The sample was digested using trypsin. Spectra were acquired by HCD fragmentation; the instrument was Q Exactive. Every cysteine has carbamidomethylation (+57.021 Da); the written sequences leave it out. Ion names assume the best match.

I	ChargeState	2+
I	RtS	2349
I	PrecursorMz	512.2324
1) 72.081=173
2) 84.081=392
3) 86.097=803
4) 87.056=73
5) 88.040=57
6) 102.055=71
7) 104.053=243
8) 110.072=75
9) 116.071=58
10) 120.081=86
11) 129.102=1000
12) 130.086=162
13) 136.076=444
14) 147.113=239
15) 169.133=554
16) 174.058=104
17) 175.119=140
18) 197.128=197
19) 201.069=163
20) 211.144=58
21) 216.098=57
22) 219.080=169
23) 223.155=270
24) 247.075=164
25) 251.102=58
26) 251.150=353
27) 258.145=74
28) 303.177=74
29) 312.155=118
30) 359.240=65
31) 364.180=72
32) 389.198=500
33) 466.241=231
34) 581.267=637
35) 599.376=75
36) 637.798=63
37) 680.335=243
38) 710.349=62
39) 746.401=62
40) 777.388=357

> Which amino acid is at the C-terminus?
Arginine, R.

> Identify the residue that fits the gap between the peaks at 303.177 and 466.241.
They sit 163.064 apart, and that matches tyrosine (Y) (residue mass 163.063).

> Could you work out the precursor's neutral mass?
First m/z − 1.00728, then × 2: 1022.450 Da.

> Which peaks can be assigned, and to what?
175.119 -> y1 | 303.177 -> y3 | 466.241 -> y4 | 581.267 -> y5 | 680.335 -> y6 | 777.388 -> y7 | 389.198 -> y7^2 | 247.075 -> b2 | 219.080 -> a2 | 312.155 -> internal DPV | 72.081 -> V immonium | 88.040 -> D immonium | 104.053 -> M immonium | 136.076 -> Y immonium

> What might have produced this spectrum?
MDPVDYAGR
Assignment confidence: 99%

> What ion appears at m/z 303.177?
The signal at m/z 303.177 is annotated y3: the last 3 residues (AGR), charge 1+.

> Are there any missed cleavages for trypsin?
None.

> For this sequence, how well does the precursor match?
The mass error is +1.1 ppm, as the calculated m/z is 512.2318.

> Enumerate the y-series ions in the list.
y1, y3, y4, y5, y6 and y7.